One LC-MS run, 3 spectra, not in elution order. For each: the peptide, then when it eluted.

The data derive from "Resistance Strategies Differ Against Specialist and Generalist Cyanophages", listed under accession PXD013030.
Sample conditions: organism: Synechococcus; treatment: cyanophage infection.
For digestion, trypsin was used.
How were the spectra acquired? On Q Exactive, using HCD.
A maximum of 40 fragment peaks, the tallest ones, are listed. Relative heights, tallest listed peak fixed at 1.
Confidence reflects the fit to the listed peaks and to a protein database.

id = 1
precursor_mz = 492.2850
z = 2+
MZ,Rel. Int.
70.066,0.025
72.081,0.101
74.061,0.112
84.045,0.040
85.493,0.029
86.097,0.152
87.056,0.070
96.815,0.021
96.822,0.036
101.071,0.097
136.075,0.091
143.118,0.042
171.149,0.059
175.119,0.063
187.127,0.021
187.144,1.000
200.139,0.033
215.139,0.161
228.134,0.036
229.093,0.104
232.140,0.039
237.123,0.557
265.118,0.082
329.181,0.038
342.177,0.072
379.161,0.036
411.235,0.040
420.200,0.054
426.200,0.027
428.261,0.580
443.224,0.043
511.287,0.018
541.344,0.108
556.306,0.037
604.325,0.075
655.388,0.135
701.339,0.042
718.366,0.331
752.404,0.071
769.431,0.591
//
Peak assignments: 175.119 -> y1 +R; 232.140 -> y2 +G; 428.261 -> y4 +PV; 541.344 -> y5 +L; 655.388 -> y6 +N; 769.431 -> y7 +N; 215.139 -> b2 +TI; 329.181 -> b3 +N; 443.224 -> b4 +N; 556.306 -> b5 +L; 411.235 -> y4-NH3; 752.404 -> y7-NH3; 426.200 -> b4-NH3; 74.061 -> a1; 187.144 -> a2; 200.139 -> int. IN-CO; 228.134 -> int. IN; 229.093 -> int. NN; 342.177 -> int. INN; 70.066 -> immonium P; 72.081 -> immonium V; 86.097 -> immonium L/I; 87.056 -> immonium N
Proposed peptide: TINNLPVGR
Confidence: confident
Alternative assignments: none close
Eluted at 81.0 min

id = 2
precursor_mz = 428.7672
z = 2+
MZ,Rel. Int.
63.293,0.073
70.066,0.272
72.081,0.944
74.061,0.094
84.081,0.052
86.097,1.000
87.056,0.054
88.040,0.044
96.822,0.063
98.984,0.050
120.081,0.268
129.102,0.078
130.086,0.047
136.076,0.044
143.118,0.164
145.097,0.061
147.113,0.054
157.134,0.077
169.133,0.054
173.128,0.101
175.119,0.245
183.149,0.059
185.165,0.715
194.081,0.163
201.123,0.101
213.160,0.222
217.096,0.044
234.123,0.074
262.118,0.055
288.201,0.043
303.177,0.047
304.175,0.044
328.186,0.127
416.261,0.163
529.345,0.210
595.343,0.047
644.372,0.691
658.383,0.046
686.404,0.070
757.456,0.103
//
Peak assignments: 175.119 -> y1 +R; 303.177 -> y2 +Q; 416.261 -> y3 +L; 529.345 -> y4 +I; 644.372 -> y5 +D; 757.456 -> y6 +L; 213.160 -> b2 +VL; 328.186 -> b3 +D; 185.165 -> a2; 72.081 -> immonium V; 86.097 -> immonium L/I; 88.040 -> immonium D
Proposed peptide: VLDILQR
Confidence: fairly confident
Alternative assignments: VLDLLQR [doubtful]
The I/L forms fit the peaks equally well.
Eluted at 114.6 min

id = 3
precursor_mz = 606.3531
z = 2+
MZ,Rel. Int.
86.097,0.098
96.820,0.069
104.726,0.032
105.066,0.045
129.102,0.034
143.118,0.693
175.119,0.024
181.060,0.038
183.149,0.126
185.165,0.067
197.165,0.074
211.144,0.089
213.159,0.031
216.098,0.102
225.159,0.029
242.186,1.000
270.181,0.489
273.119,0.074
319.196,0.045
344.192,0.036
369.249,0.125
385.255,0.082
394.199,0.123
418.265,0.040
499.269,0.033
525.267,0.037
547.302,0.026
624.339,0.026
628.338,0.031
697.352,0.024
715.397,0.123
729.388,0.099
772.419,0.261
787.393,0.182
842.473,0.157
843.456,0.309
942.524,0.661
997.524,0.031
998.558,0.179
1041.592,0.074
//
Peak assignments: 319.196 -> y3 +TAK; 418.265 -> y4 +V; 547.302 -> y5 +E; 715.397 -> y7 +PA; 772.419 -> y8 +G; 843.456 -> y9 +A; 942.524 -> y10 +V; 1041.592 -> y11 +V; 270.181 -> b2 +[+57.0215]-LV; 369.249 -> b3 +V; 129.102 -> y1-H2O; 143.118 -> a1; 242.186 -> a2; 86.097 -> immonium L/I
Proposed peptide: [+57.0215]-LVVAGPAEVTAK
Confidence: fairly confident
Alternative assignments: none close
Eluted at 94.9 min